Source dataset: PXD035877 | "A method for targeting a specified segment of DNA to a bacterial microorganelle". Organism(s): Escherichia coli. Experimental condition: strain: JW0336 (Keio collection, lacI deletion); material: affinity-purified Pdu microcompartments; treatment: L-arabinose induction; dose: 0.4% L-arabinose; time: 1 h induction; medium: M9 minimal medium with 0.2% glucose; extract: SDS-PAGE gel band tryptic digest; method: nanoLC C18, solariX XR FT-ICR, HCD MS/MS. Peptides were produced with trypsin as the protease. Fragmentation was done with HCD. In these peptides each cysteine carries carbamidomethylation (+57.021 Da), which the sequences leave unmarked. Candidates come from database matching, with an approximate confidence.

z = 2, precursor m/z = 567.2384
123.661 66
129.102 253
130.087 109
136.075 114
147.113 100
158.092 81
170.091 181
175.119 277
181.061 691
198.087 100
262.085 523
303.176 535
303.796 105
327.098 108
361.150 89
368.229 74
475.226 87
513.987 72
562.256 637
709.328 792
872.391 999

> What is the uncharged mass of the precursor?
That works out to 1132.462 Da: (m/z − 1.00728) × 2.

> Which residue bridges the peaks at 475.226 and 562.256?
Gap of 87.030 observed, consistent with residue mass 87.032 for serine (S).

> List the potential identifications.
NM(ox)YFSGDGAR
Probability correct: 99%

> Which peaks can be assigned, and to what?
136.075 -> imm(Y); 158.092 -> y1-NH3; 175.119 -> y1; 198.087 -> b2-CH4SO; 262.085 -> b2; 303.176 -> y3; 361.150 -> b3-CH4SO; 475.226 -> y5; 562.256 -> y6; 709.328 -> y7; 872.391 -> y8

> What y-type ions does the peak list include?
y1, y3, y5, y6, y7 and y8.

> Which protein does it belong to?
Acetyl-coenzyme A synthetase (acs, Q8X5T5), residues 494 to 503.